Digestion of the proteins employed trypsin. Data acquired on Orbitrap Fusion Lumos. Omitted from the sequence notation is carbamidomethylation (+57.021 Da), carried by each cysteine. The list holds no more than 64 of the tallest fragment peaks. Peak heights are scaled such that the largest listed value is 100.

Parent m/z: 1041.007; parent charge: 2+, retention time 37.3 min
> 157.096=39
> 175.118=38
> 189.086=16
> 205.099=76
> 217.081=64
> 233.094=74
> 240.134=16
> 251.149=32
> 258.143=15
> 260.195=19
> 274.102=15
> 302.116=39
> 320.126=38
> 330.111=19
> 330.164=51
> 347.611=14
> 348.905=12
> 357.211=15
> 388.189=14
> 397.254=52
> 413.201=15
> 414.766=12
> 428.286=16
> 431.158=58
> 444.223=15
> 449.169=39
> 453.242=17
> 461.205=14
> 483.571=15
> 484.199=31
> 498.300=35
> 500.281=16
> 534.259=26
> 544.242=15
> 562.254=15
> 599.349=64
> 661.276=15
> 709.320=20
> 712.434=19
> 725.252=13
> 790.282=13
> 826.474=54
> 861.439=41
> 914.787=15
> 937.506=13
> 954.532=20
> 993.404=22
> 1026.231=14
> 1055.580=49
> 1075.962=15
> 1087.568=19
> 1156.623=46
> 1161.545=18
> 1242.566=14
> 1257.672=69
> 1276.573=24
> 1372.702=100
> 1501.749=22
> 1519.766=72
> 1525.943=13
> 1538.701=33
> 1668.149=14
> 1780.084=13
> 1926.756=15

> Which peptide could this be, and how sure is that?
TMSELFDTTTQNITTHLK (99%)

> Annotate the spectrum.
260.20 y2+; 397.25 y3+; 498.30 y4+; 599.35 y5+; 712.43 y6+; 826.47 y7+; 954.53 y8+; 1055.58 y9+; 1156.62 y10+; 1257.67 y11+; 1372.70 y12+; 1519.77 y13+; 233.09 b2+; 320.13 b3+; 449.17 b4+; 562.25 b5+; 709.32 b6+; 937.51 y8-NH3+; 1501.75 y13-H2O+; 302.12 b3-H2O+; 431.16 b4-H2O+; 544.24 b5-H2O+; 205.10 a2+; 534.26 a5+; 189.09 int. SE-CO; 217.08 int. SE; 251.15 int. HL; 330.16 int. SEL; 453.24 int. ITTH; 461.21 int. MSEL

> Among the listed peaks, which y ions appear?
y2, y3, y4, y5, y6, y7, y8, y9, y10, y11, y12 and y13.